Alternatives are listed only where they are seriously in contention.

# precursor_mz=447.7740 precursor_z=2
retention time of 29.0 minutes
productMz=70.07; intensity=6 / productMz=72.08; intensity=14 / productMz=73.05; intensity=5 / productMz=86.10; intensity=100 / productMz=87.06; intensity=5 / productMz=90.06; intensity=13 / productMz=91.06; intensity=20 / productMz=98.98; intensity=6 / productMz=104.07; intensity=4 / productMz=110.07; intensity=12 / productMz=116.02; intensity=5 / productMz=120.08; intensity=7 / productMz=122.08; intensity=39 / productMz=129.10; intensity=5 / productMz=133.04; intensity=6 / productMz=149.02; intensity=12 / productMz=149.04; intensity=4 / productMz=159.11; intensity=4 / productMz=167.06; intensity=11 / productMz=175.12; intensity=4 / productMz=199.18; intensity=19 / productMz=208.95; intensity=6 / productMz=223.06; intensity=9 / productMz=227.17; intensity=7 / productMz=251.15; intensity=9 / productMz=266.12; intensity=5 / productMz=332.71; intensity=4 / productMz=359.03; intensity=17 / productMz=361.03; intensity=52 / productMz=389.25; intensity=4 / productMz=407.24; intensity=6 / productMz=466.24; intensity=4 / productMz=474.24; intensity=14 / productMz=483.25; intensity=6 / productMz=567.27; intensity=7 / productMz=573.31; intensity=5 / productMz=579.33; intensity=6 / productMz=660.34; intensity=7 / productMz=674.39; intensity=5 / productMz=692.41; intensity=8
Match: LLIHQSLA
Est. probability: 35%
Other possibilities: nothing close
Fragment ions:
86.10 immonium L/I
90.06 y1
110.07 immonium H
199.18 a2
227.17 b2
466.24 internal IHQS
674.39 b6-H2O
692.41 b6

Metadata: Sample: Homo sapiens. Proteins were subjected to digestion with trypsin.